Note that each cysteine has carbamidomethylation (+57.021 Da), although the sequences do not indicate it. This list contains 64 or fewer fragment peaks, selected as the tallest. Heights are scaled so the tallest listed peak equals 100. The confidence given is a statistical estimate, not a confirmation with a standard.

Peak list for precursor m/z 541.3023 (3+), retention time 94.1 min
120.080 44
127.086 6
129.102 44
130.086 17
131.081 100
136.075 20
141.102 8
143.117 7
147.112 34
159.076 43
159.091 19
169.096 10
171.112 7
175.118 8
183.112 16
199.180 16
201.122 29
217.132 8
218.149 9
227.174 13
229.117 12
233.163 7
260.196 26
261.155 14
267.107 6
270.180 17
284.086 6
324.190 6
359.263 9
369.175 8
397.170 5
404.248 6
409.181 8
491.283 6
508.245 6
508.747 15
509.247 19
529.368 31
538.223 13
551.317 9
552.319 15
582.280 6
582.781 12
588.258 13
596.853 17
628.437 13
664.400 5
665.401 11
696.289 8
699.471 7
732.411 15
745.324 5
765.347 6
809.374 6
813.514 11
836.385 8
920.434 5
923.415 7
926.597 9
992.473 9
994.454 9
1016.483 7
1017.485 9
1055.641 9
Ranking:
* SADGVHEINAVGLVLK 0.99
Modified residues: none; Elemental formula: C71H120N20O23; Mass error: +1.0 ppm; Protein: Septin-type G domain-containing protein (LOC115592721, A0A671VMV8); Taxon: Sparus aurata; Order taken from the database: S1-A2, D3-V5, G12-L13
Peaks accounted for:
  131.081 a2
  129.102 y1-H2O
  159.076 b2
  147.112 y1
  529.368 y5
  260.196 y2
  130.086 y1-NH3
  270.180 int(VGL)
  596.853 y11++
  732.411 y14++
  628.437 y6
  813.514 y8
  994.454 b10
  1055.641 y10
  926.597 y9
  359.263 y3
  696.289 b7
  409.181 int(DGVH)
  699.471 y7
  923.415 b9
  143.117 int(AV-CO)
  171.112 int(AV)
  267.107 int(HE)
  809.374 b8

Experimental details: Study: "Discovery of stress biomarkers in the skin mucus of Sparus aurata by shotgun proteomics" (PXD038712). Taxon: Sparus aurata. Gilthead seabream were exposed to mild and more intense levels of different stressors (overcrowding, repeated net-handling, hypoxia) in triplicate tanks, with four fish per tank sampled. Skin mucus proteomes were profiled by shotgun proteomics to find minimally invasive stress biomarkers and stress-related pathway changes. Cleavage enzyme: trypsin. Mass spectrometer: Q Exactive.